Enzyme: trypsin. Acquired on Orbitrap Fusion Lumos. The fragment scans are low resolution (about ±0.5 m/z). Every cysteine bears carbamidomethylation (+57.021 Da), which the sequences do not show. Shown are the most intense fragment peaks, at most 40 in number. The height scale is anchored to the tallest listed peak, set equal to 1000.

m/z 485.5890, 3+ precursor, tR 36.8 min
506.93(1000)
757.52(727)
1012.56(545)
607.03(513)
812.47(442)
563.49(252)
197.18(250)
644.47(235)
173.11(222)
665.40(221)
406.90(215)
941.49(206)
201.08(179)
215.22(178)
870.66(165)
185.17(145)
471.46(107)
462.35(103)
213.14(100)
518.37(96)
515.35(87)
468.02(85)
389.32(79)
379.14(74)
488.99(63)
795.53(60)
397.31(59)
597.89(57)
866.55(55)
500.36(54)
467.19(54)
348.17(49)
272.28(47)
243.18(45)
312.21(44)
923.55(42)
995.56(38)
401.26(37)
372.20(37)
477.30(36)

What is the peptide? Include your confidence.
1. EISIAEFFEKNK (99%)

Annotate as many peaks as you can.
ion	m/z
a2	215.22
b3-H2O	312.21
y3-NH3	372.20
y3	389.32
y6++	406.90
y7-H2O++	462.35
y7++	471.46
y4-H2O	500.36
y8++	506.93
y4	518.37
y9++	563.49
y10++	607.03
y5	665.40
y6-NH3	795.53
y6	812.47
y7-H2O	923.55
y7	941.49
y8-NH3	995.56
y8	1012.56

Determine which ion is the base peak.
What appears at m/z 506.93 is y8++, namely the last 8 residues (AEFFEKNK), charge 2+.

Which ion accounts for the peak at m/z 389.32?
The peak at m/z 389.32 is assigned to y3, which represents the last 3 residues (KNK), charge 1+.

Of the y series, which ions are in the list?
y3, y4, y5, y6, y7, y8, y9 and y10.